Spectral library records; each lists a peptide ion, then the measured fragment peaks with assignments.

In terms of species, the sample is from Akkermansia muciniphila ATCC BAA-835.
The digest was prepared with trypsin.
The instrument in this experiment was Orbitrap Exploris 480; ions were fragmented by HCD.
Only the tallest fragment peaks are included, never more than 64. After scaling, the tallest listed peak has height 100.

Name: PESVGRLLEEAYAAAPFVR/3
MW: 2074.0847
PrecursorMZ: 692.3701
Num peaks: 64
101.071 11
102.055 15 imm(E)
104.053 11
110.071 15
112.112 8
120.081 33 imm(F)
129.102 53
136.076 76 imm(Y)
143.081 9 int. AA
143.118 8
175.119 22 y1
199.108 39 a2
207.112 10 int. AY-CO
225.196 20
227.103 46 b2
235.108 9 int. AY
259.657 9 y4^2+
314.133 10 b3
491.273 15 b9^2+
501.279 9 y4-NH3
518.308 71 y4
530.346 8
546.786 10 b10-H2O^2+
555.794 65 b10^2+
577.317 18
582.307 12 b11-H2O^2+
589.345 41 y5
591.312 57 b11^2+
658.843 16
660.384 100 y6
672.837 13 b12^2+
673.348 9
684.404 9
686.359 9 precursor-H2O^3+
698.375 9
708.363 13 b13^2+
731.420 88 y7
739.414 8 b7
787.402 9
811.437 9
831.941 18 y15^2+
852.477 9
859.474 10
859.983 16
872.395 9
881.477 14 y16^2+
884.480 14
894.480 47 y8
920.479 11
925.004 89 y17^2+
932.469 8
955.516 14
965.519 18 y9
966.508 9
980.515 9 y18-H2O^2+
981.538 16 b9
989.522 50 y18^2+
1008.596 8
1011.555 10
1047.545 9
1094.569 10 y10
1110.577 25 b10
1153.619 10 a11
1181.615 51 b11
Confidence in the match: confident, 99%